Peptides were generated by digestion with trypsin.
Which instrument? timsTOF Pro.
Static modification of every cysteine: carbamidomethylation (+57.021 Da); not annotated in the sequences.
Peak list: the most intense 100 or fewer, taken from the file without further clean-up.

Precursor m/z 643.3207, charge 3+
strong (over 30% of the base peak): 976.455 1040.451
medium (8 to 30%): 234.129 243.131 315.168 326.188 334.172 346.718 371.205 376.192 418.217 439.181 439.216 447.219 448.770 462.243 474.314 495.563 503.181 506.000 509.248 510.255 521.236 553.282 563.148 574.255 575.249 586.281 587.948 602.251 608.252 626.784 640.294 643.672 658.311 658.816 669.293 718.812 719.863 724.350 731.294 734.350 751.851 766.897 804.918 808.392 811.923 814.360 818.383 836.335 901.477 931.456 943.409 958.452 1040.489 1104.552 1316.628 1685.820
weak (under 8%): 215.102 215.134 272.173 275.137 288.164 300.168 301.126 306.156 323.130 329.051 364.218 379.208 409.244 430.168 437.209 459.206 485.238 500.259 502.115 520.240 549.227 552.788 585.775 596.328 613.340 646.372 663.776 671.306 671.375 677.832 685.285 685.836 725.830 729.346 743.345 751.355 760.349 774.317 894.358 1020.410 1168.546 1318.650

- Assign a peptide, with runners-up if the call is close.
  EIALWFKPEEM(+15.99)VEYK - firm, 99%

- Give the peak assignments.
    439.216 y3
  814.360 y6
  943.409 y7
  1040.451 y8
  1168.546 y9
  658.311 y10^2
  751.355 y11^2
  1685.820 y13
  243.131 b2
  613.340 b5
  976.455 y8-CH4SO
  1104.552 y9-CH4SO
  409.244 b4-H2O
  215.134 a2
  658.816 y10^2 isotope
  751.851 y11^2 isotope